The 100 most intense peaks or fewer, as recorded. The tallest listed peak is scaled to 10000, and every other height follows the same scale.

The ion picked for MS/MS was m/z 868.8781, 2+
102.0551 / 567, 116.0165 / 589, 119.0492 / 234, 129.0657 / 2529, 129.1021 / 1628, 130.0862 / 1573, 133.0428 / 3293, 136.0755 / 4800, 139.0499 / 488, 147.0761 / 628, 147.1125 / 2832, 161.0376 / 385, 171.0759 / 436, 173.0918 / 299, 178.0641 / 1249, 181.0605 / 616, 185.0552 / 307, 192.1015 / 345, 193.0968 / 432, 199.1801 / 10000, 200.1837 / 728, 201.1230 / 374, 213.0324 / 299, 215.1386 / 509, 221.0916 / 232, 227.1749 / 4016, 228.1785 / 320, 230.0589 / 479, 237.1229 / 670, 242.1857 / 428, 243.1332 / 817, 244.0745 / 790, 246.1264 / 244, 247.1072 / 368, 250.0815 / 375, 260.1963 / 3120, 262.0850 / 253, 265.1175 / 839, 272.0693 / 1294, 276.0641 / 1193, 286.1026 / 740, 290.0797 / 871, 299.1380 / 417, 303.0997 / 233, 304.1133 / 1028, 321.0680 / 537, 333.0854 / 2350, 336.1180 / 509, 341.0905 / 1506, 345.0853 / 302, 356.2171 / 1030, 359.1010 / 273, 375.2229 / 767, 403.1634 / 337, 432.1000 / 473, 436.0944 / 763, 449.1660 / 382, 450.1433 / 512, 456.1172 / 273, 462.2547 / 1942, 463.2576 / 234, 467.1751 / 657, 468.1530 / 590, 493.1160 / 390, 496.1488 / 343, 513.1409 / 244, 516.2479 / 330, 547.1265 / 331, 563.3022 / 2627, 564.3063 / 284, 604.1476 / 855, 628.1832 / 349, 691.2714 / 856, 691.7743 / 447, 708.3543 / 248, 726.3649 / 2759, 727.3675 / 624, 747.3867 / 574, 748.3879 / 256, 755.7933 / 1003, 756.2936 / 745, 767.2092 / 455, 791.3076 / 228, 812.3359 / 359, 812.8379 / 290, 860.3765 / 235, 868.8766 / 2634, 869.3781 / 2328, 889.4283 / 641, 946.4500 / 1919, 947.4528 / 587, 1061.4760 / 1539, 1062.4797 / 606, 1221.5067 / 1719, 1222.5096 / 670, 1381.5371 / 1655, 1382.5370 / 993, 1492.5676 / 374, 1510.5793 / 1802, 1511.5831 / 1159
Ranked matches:
1. IIEC(cam)C(cam)DGYYTSDIK [0.99]
PTMs: carbamidomethylation on C4 and carbamidomethylation on C5; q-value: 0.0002; Measured neutral mass: 1735.742 Da; Order not shown by the fragments: none
Annotated peaks:
ion	m/z
E immonium	102.0551
y1-H2O	129.1021
y1-NH3	130.0862
C(cam) immonium	133.0428
Y immonium	136.0755
y1	147.1125
GY-CO internal	193.0968
a2	199.1801
a2 13C	200.1837
IE-CO internal	215.1386
GY internal	221.0916
b2	227.1749
b2 13C	228.1785
YT-CO internal	237.1229
y2-H2O	242.1857
IE internal	243.1332
YT-H2O internal	247.1072
y2	260.1963
EC(cam)-CO internal	262.0850
YT internal	265.1175
EC(cam)-H2O internal	272.0693
C(cam)D internal	276.0641
TSD-H2O internal	286.1026
EC(cam) internal	290.0797
TSD internal	304.1133
C(cam)C(cam) internal	321.0680
C(cam)DG internal	333.0854
DGY internal	336.1180
b3	356.2171
y3	375.2229
IEC(cam) internal	403.1634
C(cam)C(cam)D internal	436.0944
y4	462.2547
y4 13C	463.2576
YTSD internal	467.1751
C(cam)C(cam)DG internal	493.1160
C(cam)DGY internal	496.1488
b4	516.2479
y5	563.3022
y5 13C	564.3063
y11++	691.2714
y11++ 13C	691.7743
y6-H2O	708.3543
y6	726.3649
y6 13C	727.3675
y12++	755.7933
y12++ 13C	756.2936
b6	791.3076
y13++	812.3359
y13++ 13C	812.8379
parent++	868.8766
parent++ 13C	869.3781
y7	889.4283
y8	946.4500
y8 13C	947.4528
y9	1061.4760
y9 13C	1062.4797
y10	1221.5067
y10 13C	1222.5096
y11	1381.5371
y11 13C	1382.5370
y12-H2O	1492.5676
y12	1510.5793
y12 13C	1511.5831

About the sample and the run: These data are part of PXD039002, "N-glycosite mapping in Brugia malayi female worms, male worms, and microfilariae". Organism(s): Brugia malayi. Recorded for this sample: material: microfilariae; time: microfilariae; treatment: PNGase F deglycosylation in 18O water; extract: total tryptic peptides (no enrichment). The protein sample was treated with trypsin for digestion. Fragmentation: HCD; instrument: Q Exactive.